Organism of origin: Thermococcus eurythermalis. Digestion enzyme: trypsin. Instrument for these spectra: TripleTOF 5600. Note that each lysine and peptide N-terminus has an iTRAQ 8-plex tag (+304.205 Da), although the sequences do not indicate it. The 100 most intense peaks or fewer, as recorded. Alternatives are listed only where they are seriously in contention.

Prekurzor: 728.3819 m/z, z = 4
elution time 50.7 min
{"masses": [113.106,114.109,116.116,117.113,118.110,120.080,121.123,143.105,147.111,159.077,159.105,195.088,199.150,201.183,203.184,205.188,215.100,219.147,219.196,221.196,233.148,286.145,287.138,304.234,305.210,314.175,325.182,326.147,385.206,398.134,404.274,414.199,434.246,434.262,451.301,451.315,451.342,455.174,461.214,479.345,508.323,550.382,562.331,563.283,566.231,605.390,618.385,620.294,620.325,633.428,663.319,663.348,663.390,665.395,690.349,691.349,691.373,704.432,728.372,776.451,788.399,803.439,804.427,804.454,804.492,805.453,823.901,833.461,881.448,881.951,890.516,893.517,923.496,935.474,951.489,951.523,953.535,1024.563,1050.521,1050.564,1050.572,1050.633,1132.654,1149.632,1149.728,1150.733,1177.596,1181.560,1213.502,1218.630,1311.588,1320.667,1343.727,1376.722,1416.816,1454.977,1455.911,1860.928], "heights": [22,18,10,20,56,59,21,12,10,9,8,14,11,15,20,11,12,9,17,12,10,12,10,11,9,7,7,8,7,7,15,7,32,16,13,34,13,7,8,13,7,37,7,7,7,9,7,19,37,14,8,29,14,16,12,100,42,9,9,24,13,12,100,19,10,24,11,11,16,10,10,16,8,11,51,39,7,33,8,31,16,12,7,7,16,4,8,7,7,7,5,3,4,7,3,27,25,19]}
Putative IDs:
  EEGAIFVVDAAQSAGHMEVDVK, 99%
Modifications: only the fixed ones; Theoretical neutral mass: 2909.5054 Da; Mass error: -2.4 ppm; Share of listed intensity explained: 47%; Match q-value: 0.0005; Organism: Thermococcus eurythermalis; Observed mass: 2909.498 Da; Stretches of unproven order: A11-Q12, S13-A14, G15-H16, E18-V19
Marked peaks: 113.106 reporter ion, 114.109 reporter ion, 116.116 reporter ion, 117.113 reporter ion, 118.110 reporter ion, 121.123 reporter ion, 287.138 internal AQS, 305.210 intact tag, 385.206 internal VVDA, 434.262 b1, 451.315 y1, 455.174 internal GHME, 550.382 y2, 563.283 b2, 620.325 b3, 663.348 a4, 665.395 y3, 691.349 b4, 728.372 precursor⁴⁺, 788.399 y12²⁺, 804.427 b5, 823.901 y13²⁺, 881.448 y14²⁺, 881.951 y14²⁺+i, 893.517 y5, 923.496 a6, 935.474 b16-NH3²⁺, 951.523 b6, 1024.563 y6, 1050.572 b7, 1149.632 b8, 1218.630 y8, 1376.722 y10, 1860.928 y15